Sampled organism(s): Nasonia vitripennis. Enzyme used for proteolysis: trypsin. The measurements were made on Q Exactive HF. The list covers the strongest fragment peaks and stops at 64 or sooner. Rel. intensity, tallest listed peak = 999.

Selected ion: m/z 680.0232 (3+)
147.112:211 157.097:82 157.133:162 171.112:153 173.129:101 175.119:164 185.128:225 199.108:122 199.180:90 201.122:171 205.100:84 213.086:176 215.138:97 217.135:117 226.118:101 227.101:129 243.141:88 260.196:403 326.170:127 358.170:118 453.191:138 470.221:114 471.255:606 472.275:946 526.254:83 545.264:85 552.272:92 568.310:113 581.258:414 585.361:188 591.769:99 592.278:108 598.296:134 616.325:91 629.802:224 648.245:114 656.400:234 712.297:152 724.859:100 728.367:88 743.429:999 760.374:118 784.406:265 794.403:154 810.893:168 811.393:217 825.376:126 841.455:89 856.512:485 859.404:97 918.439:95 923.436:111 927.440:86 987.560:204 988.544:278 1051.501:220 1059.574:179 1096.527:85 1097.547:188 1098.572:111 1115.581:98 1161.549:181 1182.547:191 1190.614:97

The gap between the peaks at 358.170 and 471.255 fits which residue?
The gap is 113.085, which matches leucine or isoleucine (L/I), residue mass 113.084.

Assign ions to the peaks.
y(1) +K 147.112; y(2) +I 260.196; y(4) +PD 472.275; y(5) +L 585.361; y(6) +A 656.400; y(7) +S 743.429; y(8) +I 856.512; y(9) +M 987.560; y(14)^2 784.406; b(2) +NK 243.141; b(3) +D 358.170; b(4) +L 471.255; b(5) +P 568.310; b(7) +PE 794.403; b(8) +E 923.436; b(9) +Q 1051.501; b(9)^2 526.254; b(10) +M 1182.547; b(10)^2 591.769; y(10)-NH3 1098.572; b(2)-NH3 226.118; internal AL-CO 157.133; internal IS-CO 173.129; internal AL 185.128; internal PE-CO 199.108; internal IS 201.122; internal PD 213.086; internal PE 227.101; internal DLP 326.170; internal PPEEQ 581.258; internal PPEEQM 712.297

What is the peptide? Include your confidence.
NKDLPPEEQMISALPDIK
Probability correct: 0.99
Other possibilities: none

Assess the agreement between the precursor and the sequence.
The expected m/z is 680.0224, making the error +1.2 ppm.

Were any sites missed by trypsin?
1, after K2.